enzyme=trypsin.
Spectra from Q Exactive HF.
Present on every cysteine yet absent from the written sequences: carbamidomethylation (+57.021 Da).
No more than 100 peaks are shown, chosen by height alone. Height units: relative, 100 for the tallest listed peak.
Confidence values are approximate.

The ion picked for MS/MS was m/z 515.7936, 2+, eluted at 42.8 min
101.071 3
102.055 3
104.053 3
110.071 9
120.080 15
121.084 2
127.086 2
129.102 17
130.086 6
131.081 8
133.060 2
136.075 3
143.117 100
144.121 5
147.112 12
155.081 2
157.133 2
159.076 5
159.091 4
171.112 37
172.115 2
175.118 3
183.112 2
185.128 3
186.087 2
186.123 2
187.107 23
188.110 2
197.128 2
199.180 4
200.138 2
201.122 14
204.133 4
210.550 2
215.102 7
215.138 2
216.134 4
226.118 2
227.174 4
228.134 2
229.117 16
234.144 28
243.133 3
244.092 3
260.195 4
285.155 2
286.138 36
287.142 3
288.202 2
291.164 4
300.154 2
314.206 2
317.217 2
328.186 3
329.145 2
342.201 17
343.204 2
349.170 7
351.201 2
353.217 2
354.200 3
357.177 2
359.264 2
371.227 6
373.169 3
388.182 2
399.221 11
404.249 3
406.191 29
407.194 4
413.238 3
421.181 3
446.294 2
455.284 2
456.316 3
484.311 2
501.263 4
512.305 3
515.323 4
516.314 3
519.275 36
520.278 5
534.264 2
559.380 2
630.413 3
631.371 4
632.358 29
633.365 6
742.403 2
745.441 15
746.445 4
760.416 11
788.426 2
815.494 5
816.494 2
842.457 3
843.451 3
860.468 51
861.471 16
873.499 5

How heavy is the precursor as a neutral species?
The expression (m/z − 1.00728) × 2 evaluates to 1029.573 Da.

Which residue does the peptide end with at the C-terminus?
The residue is lysine (K).

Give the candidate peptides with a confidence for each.
1) AVDLLLGDSK	99%

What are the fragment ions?
147.112: y1
234.144: y2
349.170: y3
406.191: y4
519.275: y5
632.358: y6
745.441: y7
860.468: y8
171.112: b2
286.138: b3
399.221: b4
512.305: b5
129.102: y1-H2O
130.086: y1-NH3
216.134: y2-H2O
388.182: y4-H2O
501.263: y5-H2O
842.457: y8-H2O
143.117: a2
371.227: a4
484.311: a5
187.107: internal-VD-CO
199.180: internal-LL-CO
201.122: internal-DL-CO
215.102: internal-VD
227.174: internal-LL
229.117: internal-DL
328.186: internal-VDL
342.201: internal-DLL
373.169: internal-LGDS
455.284: internal-DLLL
144.121: a2 M+1
172.115: b2 M+1
188.110: internal-VD-CO M+1
287.142: b3 M+1
343.204: internal-DLL M+1
407.194: y4 M+1
520.278: y5 M+1
633.365: y6 M+1
746.445: y7 M+1
861.471: y8 M+1

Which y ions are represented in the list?
y1, y2, y3, y4, y5, y6, y7 and y8.

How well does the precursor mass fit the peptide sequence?
Calculated m/z: 515.7926; error: +2.0 ppm.